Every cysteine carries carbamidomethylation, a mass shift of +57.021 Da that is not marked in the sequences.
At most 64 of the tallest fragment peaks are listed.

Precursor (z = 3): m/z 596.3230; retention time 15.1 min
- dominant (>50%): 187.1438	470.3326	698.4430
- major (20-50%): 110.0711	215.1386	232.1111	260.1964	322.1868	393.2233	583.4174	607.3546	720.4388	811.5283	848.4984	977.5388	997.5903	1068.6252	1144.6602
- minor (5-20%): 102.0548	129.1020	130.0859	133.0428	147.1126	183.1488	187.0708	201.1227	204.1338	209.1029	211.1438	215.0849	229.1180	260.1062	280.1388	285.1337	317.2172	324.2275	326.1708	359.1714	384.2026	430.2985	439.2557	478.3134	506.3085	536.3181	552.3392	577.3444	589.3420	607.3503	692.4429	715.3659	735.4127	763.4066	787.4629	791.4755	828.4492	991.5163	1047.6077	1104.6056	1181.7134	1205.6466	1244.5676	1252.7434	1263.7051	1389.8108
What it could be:
#1 CVVFHPFLDEILIGK, probability 0.99
Molecular formula: C85H131N19O21S
Calculated monoisotopic mass: 1785.9488 Da
Matched intensity: 19%
Marked peaks: 102.05 is E immonium; 110.07 is H immonium; 129.10 is y1-H2O; 130.09 is y1-NH3; 133.04 is a1; 147.11 is y1; 204.13 is y2; 232.11 is a2; 260.11 is b2; 317.22 is y3; 359.17 is b3; 430.30 is y4; 787.46 is y7; 1047.61 is y9; 1144.66 is y10; 1244.57 is b10; 1263.71 is y11-H2O

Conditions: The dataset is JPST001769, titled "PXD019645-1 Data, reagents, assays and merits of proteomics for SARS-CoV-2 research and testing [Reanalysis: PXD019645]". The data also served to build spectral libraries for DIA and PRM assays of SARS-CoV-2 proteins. The digesting enzyme was trypsin. The mass spectrometer used for acquisition was Orbitrap Fusion Lumos.